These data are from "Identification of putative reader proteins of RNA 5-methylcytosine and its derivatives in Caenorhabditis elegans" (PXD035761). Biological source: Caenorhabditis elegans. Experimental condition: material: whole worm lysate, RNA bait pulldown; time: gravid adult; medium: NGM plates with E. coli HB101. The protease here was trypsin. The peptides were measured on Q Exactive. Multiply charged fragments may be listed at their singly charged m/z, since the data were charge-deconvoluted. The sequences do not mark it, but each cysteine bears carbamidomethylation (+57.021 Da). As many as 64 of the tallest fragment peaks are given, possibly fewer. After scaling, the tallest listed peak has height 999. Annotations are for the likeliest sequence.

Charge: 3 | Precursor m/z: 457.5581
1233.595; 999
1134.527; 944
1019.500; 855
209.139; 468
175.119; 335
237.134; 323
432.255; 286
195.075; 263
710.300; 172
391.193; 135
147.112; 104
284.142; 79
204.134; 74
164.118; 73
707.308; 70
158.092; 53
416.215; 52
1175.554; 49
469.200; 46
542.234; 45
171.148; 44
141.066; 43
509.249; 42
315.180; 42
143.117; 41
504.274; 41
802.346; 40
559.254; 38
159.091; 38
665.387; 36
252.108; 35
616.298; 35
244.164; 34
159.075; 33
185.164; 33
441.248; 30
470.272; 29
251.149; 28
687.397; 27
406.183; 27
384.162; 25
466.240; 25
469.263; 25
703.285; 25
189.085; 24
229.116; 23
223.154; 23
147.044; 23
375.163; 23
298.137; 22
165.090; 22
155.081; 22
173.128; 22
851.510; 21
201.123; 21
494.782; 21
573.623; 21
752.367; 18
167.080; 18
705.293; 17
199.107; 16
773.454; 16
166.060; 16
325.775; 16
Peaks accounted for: 175.119 is y1 +R | 432.255 is y4 +SGI | 707.308 is y6 +CD | 1019.500 is y9 +GVR | 1134.527 is y10 +D | 1233.595 is y11 +V | 237.134 is b2 +HV | 542.234 is b10^2 | 158.092 is y1-NH3 | 559.254 is y10-NH3^2 | 209.139 is a2
Top hit: HVDGVRCDSGIR, probability 0.99
Modifications: only the fixed ones | Molecular formula: C54H91N21O19S | Theoretical neutral mass: 1369.6521 Da | Precursor mass error: +0.3 ppm | Share of listed intensity explained: 66% | Cleavages seen: 7 of 11 | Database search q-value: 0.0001 | Source protein: Propionyl-CoA carboxylase alpha chain, mitochondrial (pcca-1, Q19842) | Protein's organism: Caenorhabditis elegans | Measured neutral mass: 1369.652 Da | Order not fixed by the main ion series: G4-R6, C7-D8, S9-G10